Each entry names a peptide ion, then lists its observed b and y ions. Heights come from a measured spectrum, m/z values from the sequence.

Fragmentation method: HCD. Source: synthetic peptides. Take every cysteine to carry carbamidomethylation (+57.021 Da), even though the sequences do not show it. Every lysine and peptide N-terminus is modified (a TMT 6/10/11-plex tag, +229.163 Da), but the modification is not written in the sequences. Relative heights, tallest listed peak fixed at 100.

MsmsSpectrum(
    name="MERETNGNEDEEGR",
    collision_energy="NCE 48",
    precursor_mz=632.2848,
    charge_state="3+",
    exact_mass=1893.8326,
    mzs=[175.119, 232.140, 323.681, 361.183, 361.211, 388.202, 438.726, 490.226, 495.747, 524.258, 581.280, 605.253, 645.801, 703.314, 734.295, 767.822, 775.397, 848.338, 876.445, 905.360, 1019.402, 1120.450, 1161.552, 1249.493],
    intensities=[53, 100, 11, 27, 14, 3, 2, 70, 8, 9, 16, 23, 11, 32, 11, 2, 2, 5, 2, 14, 5, 4, 2, 7],
    ion=["y1", "y2", "b3++", "y3", "b1", "b4++", "b5++", "y4", "b6++", "b7++", "b8++", "y5", "b9++", "b10++", "y6", "y13++", "b4", "y7", "b5", "y8", "y9", "y10", "b8", "y11"]
)

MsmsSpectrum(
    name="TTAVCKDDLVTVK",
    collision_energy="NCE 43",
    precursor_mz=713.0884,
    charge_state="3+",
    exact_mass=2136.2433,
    mzs=[331.218, 376.276, 432.266, 475.344, 503.303, 509.803, 560.333, 576.392, 602.371, 617.847, 675.360, 675.460, 731.902, 762.402, 768.447, 781.437, 788.544, 817.981, 831.960, 903.571, 904.024, 1018.598],
    intensities=[41, 93, 41, 25, 62, 8, 6, 55, 38, 22, 100, 13, 13, 14, 4, 11, 17, 4, 5, 10, 4, 6],
    ion=["b1", "y1", "b2", "y2", "b3", "y7++", "b6++", "y3", "b4", "b7++", "b8++", "y4", "b9++", "b5", "y9++", "b10++", "y5", "y10++", "b11++", "y6", "y12++", "y7"]
)

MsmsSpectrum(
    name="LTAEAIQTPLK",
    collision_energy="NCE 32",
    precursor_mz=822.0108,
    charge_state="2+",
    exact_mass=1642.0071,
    mzs=[343.254, 376.276, 444.302, 489.360, 515.339, 586.413, 644.382, 687.460, 715.419, 815.519, 828.503, 928.603, 956.561, 999.640, 1057.609, 1128.683, 1199.720, 1267.746, 1300.767],
    intensities=[44, 51, 26, 4, 19, 100, 43, 37, 49, 24, 31, 16, 23, 13, 21, 6, 6, 4, 11],
    ion=["b1", "y1", "b2", "y2", "b3", "y3", "b4", "y4", "b5", "y5", "b6", "y6", "b7", "y7", "b8", "y8", "y9", "b10", "y10"]
)

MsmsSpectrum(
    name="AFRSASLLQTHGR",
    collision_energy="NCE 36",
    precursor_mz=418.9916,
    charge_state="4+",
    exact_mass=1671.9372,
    mzs=[175.119, 185.103, 232.140, 235.627, 301.207, 302.692, 346.208, 356.198, 369.199, 381.727, 412.741, 425.243, 448.276, 470.247, 481.785, 538.327, 598.306, 602.356, 711.390, 762.446, 849.478, 962.562, 1075.646],
    intensities=[52, 23, 45, 6, 21, 6, 5, 1, 45, 11, 2, 100, 12, 49, 79, 32, 21, 15, 6, 2, 15, 12, 4],
    ion=["y1", "y3++", "y2", "y4++", "b1", "b3++", "b4++", "y6++", "y3", "b5++", "y7++", "b6++", "b2", "y4", "b7++", "b8++", "y5", "b9++", "y6", "b5", "b6", "b7", "b8"]
)

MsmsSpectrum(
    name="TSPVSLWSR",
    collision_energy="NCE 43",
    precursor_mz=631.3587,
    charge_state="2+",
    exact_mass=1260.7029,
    mzs=[175.119, 262.151, 331.218, 418.250, 448.230, 515.303, 561.314, 614.371, 648.346, 701.403, 747.415, 814.487, 844.468, 931.500],
    intensities=[100, 24, 56, 73, 14, 3, 8, 37, 11, 67, 4, 17, 19, 13],
    ion=["y1", "y2", "b1", "b2", "y3", "b3", "y4", "b4", "y5", "b5", "y6", "b6", "y7", "y8"]
)